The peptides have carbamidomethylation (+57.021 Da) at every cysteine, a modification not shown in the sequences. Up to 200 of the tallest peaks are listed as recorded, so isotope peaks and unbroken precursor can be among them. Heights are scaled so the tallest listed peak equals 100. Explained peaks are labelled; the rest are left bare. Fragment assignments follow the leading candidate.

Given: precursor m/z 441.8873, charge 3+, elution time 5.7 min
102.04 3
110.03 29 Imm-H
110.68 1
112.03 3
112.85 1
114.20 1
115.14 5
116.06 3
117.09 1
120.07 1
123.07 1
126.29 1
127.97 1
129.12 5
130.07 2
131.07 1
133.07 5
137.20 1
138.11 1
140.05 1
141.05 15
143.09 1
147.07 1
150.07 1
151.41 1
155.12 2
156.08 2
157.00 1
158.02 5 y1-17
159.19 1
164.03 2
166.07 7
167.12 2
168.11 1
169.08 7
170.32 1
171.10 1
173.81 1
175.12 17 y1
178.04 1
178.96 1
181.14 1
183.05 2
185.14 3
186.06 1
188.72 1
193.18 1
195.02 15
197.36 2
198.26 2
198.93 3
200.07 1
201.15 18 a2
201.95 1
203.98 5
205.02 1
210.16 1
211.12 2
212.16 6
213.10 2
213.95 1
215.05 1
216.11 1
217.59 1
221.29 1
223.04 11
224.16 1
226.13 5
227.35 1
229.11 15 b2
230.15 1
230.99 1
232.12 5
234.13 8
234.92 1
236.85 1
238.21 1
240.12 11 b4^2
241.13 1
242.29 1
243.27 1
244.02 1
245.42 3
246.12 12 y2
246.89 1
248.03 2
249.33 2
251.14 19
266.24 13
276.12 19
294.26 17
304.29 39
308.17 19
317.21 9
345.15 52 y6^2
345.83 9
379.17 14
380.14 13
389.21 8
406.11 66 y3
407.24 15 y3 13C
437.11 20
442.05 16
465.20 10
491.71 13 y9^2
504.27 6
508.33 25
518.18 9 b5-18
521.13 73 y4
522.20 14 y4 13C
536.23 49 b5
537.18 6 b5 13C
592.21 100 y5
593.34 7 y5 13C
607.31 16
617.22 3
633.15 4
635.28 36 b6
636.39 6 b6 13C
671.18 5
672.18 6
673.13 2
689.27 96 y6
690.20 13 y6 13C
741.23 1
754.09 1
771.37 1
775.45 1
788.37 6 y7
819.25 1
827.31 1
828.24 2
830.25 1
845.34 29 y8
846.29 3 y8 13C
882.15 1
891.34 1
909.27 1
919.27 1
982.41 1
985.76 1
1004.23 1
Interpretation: VEIHGVPADCAR
Chance of being right: 0.99
Alternatives: n/a
Molecular formula: C55H90N18O18S | Calculated monoisotopic mass: 1322.6401 Da | Share of listed intensity explained: 60% | Measured neutral mass: 1322.640 Da

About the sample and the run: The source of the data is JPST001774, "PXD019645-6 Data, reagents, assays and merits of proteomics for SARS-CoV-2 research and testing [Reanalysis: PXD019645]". The data also support Vero E6 genome annotation and spectral libraries for DIA and PRM assays of viral proteins. Cell line lysates digested to peptides, analysed on an Orbitrap Fusion Lumos; includes stable isotope labelled and PRM assays; these runs are reprocessed search results. Digestion was done with trypsin. Which instrument? Orbitrap Fusion Lumos. Fragments were measured at unit resolution, so match them within 0.5 m/z.